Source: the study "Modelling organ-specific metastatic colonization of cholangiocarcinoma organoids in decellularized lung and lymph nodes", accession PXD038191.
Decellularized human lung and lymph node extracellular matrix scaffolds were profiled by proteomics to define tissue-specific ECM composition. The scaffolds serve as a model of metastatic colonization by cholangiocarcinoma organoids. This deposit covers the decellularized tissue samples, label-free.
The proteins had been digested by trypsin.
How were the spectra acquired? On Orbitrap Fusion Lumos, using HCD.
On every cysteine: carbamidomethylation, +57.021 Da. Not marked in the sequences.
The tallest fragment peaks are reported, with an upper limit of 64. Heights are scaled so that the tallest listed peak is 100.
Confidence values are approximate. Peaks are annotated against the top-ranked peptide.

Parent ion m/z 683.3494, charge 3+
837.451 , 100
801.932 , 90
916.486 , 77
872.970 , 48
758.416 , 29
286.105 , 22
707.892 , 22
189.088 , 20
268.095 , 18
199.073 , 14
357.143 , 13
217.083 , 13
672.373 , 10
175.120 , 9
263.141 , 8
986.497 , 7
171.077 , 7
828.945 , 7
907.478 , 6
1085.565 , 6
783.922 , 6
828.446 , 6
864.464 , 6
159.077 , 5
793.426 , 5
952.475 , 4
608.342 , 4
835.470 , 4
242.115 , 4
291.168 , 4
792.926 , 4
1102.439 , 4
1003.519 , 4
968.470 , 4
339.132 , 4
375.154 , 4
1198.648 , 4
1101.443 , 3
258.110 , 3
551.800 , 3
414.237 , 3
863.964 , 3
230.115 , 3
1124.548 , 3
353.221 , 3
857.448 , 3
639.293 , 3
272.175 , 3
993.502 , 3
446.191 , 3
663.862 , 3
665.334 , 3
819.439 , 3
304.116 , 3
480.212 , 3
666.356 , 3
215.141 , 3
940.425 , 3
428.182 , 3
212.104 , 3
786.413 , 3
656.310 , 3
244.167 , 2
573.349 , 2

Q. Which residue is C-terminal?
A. Arginine, R.

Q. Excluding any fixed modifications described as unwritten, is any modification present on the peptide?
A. Reportable modification: yes; deamidation on N1.

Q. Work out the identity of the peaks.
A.
- int SA, 159.08
- y1, 175.12
- a2, 189.09
- b2-18, 199.07
- int SAA-18, 212.10
- b2, 217.08
- int SAA, 230.12
- b3-18, 286.11
- b3, 304.12
- b4-18, 357.14
- b4, 375.15
- int TAQL, 414.24
- b5-18, 428.18
- b5, 446.19
- y9^2, 551.80
- y4, 573.35
- y10^2, 608.34
- y11-17^2, 663.86
- y11^2, 672.37
- y12^2, 707.89
- y13^2, 758.42
- y6-17, 786.41
- y14-18^2, 792.93
- y14-17^2, 793.43
- y14^2, 801.93
- y15-18^2, 828.45
- y15-17^2, 828.95
- y15^2, 837.45
- y7-17, 857.45
- y16-18^2, 863.96
- y16-17^2, 864.46
- y16^2, 872.97
- y17-18^2, 907.48
- y17^2, 916.49
- y8-17, 986.50
- y8, 1003.52
- y9-17, 1085.57
- y10-17, 1198.65

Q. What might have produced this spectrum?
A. N[+0.9840]TSAASTAQLVEATEELRR (prob. 0.98)